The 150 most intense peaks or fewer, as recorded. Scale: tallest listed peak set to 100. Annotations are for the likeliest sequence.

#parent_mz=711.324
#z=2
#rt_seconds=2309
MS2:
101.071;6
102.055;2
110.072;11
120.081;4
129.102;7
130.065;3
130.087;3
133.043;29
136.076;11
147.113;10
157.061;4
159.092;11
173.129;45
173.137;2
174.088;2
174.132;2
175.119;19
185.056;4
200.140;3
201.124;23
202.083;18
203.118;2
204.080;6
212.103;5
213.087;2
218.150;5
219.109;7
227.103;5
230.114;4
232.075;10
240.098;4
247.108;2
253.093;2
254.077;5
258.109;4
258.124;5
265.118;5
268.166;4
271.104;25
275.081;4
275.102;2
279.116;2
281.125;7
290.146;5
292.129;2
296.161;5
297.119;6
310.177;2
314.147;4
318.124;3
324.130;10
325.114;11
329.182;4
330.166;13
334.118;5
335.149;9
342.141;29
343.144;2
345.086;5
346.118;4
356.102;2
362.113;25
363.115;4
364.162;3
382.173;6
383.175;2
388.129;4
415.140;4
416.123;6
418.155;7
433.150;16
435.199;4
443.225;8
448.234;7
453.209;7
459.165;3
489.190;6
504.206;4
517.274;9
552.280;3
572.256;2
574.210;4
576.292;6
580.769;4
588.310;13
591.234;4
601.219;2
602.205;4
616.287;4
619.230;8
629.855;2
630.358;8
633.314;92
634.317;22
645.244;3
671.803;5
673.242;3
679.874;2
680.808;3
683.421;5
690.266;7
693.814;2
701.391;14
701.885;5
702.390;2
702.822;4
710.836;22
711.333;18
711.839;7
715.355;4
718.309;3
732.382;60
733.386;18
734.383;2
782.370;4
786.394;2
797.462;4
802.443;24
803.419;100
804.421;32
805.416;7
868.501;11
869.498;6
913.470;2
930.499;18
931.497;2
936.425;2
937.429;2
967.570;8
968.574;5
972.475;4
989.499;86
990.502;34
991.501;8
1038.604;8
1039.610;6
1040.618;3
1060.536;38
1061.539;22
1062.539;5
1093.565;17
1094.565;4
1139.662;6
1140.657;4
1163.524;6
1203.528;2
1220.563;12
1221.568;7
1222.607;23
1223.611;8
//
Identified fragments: y7 = 803.419 | y5 = 633.314 | y8 = 989.499 | y6 = 732.382 | y9 = 1060.536 | y8 isotope = 990.502 | y7 isotope = 804.421 | Imm-C(cam) = 133.043 | b3 = 362.113 | y5 isotope = 634.317 | y9 isotope = 1061.539 | y1 = 175.119 | b2 = 202.083 | y6 isotope = 733.386 | b4 = 433.150 | y10 = 1220.563 | Imm-W = 159.092 | internal C(cam)A = 232.075 | y2 = 335.149 | y8 2nd isotope = 991.501 | b5 = 619.230 | y3 = 448.234 | internal C(cam)AW = 418.155 | b6 = 690.266 | y10 isotope = 1221.568 | internal C(cam)AWA = 489.190 | b4-NH3 = 416.123 | Imm-Q = 101.071 | y4 = 576.292 | internal C(cam)A-CO = 204.080 | b3-NH3 = 345.086 | a3 = 334.118 | internal AW = 258.124 | y9 2nd isotope = 1062.539 | internal NC(cam) = 275.081 | a5 = 591.234 | b5-NH3 = 602.205 | b3 isotope = 363.115 | y6-NH3 = 715.355 | internal NC(cam)A = 346.118 | b4-H2O = 415.140 | b2-NH3 = 185.056 | y5-NH3 = 616.287 | y8-NH3 = 972.475 | b6-NH3 = 673.242 | y2-NH3 = 318.124 | b5-H2O = 601.219 | a2 = 174.088 | y7-NH3 = 786.394
Best match: SNC(cam)AWAVGQLC(cam)R, 99%
Molecular formula: C58H92N20O18S2
Calculated mass: 1420.6340 Da
Share of listed intensity explained: 54%
Bond coverage: 10 of 11
Protein match: Slr1098 protein (slr1098, P72742)
Protein positions: 185-196
Likely also present: TVEYQTLANIDR (2+), giving b2 = 201.124 | y2 = 290.146 | b3 = 330.166 | y4 = 517.274 | y5 = 588.310 | y6 = 701.391 | y7 = 802.443 | y8 = 930.499 | y9 = 1093.565 | y10 = 1222.607

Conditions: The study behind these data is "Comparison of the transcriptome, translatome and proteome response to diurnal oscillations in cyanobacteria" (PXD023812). Species of origin: Synechocystis sp. PCC 6803 substr. GT-I. The sample: strain: PCC 6803 substrain GT-I; material: cells; medium: BG-11; setting: turbidostat photobioreactor, artificial day-night light regime, 7% CO2. The digesting enzyme was trypsin. How were the spectra acquired? On Q Exactive HF, using HCD.